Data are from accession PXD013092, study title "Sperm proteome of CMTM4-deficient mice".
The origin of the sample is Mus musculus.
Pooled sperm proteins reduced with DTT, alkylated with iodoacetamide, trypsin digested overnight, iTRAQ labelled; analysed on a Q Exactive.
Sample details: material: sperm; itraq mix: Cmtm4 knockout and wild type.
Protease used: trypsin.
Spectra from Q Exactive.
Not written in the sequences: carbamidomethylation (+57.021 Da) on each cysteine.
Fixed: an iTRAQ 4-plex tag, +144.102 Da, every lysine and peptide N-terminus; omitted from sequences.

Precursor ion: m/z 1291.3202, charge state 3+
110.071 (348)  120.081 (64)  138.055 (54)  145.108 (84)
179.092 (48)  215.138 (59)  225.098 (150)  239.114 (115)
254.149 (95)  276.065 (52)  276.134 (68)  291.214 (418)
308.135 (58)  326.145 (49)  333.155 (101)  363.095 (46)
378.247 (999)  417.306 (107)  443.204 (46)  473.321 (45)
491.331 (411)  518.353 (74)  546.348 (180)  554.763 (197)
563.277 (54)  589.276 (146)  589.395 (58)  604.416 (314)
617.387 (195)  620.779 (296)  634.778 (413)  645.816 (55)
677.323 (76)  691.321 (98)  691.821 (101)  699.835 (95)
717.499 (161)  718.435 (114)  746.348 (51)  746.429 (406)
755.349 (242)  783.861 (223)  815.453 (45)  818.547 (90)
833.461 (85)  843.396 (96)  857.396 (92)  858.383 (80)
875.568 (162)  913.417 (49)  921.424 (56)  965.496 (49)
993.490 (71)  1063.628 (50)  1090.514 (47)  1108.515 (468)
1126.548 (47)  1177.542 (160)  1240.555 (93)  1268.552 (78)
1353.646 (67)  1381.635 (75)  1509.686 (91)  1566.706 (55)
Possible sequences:
- KEAESCDCLQGFQLTHSLGGGTGSGMGTLLISK [99%]
Elemental formula: C155[13C]9H271N44[15N]3O54S3
Monoisotopic mass: 3870.9280 Da
Explained intensity: 85%
Cleavages seen: 21 of 32
Residues whose order the peaks leave open: L14-S24, G25-M26
Fragment ions: 291.214: y1 +K, 378.247: y2 +S, 491.331: y3 +I, 604.416: y4 +L, 717.499: y5 +L, 818.547: y6 +T, 875.568: y7 +G, 1063.628: y9 +GM, 417.306: b1 +K, 546.348: b2 +E, 617.387: b3 +A, 746.429: b4 +E, 833.461: b5 +S, 993.490: b6 +C, 1108.515: b7 +D, 554.763: b7^2, 1268.552: b8 +C, 634.778: b8^2, 1381.635: b9 +L, 691.321: b9^2, 1509.686: b10 +Q, 755.349: b10^2, 1566.706: b11 +G, 783.861: b11^2, 857.396: b12^2 +F, 921.424: b13^2 +Q, 473.321: y3-H2O, 815.453: b5-H2O, 1090.514: b7-H2O, 746.348: b10-H2O^2, 518.353: a2, 589.395: a3, 718.435: a4, 965.496: a6, 1240.555: a8, 1353.646: a9, 215.138: LT internal, 225.098: HS internal, 239.114: TH internal, 276.065: CD internal, 276.134: FQ internal, 308.135: THS-H2O internal, 326.145: THS internal, 333.155: QGF internal, 363.095: SCD internal, 110.071: immonium H, 120.081: immonium F, 145.108: intact tag, 691.821: b9^2 M+1